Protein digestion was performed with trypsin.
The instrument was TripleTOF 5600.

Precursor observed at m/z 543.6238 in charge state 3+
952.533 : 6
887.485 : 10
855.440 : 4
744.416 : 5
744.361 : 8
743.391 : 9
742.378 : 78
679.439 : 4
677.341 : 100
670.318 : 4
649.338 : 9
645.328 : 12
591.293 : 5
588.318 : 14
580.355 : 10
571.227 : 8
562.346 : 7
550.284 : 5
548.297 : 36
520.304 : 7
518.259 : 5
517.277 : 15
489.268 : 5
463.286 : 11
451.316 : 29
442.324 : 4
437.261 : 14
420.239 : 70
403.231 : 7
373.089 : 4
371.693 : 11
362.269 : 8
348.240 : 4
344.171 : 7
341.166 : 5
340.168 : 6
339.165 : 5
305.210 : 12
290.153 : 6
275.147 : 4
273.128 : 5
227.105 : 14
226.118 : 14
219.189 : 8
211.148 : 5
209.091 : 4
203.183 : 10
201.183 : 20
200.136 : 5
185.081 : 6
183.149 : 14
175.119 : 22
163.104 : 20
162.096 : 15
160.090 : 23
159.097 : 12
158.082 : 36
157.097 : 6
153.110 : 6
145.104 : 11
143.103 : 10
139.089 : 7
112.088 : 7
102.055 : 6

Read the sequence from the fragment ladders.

With m/z 543.6238 and charge 3+, the precursor has a neutral mass of 1627.850 Da.

Take water plus a proton (19.018) as the start and read the y series from the C-terminus:
y1 175.119: +156.101 = R
y3 403.231: +228.112 = a gap, perhaps D + L/I, or E + V, or M + P
y4 517.277: +114.046 = N
y5 645.328: +128.051 = Q
y6 742.378: +97.050 = P
y8 952.533: +210.155 = a gap, perhaps L/I + P
From the last y ion to the intact peptide (MH+): 676.32 = residues left unassigned

With a proton (1.007) as the starting point, the b ladder from the N-terminus reads:
b1 420.239: +419.232 = D with the terminal +304.21
b2 548.297: +128.058 = Q
b3 677.341: +129.044 = E
b5 887.485: +210.144 = a gap, perhaps L/I + P

That gives [+304.2054]-DQE[210.144]PQN[228.112]R; these steps do not settle the rest.

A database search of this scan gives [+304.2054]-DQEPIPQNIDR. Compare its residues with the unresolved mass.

210.144: PI, 210.137 by calculation
228.112: ID, 228.111 by calculation
Total: 1627.847 Da calculated, 1627.850 Da from the precursor.

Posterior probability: 99%
Annotated peaks:
m/z 677.341: b3
m/z 742.378: y6
m/z 420.239: b1
m/z 548.297: b2
m/z 175.119: y1
m/z 517.277: y4
m/z 226.118: internal-PQ
m/z 305.210: whole tag
m/z 645.328: y5
m/z 371.693: y6++
m/z 887.485: b5
m/z 649.338: a3
m/z 112.088: imm(R-NH3)
m/z 403.231: y3
m/z 520.304: a2
m/z 102.055: imm(E)
m/z 952.533: y8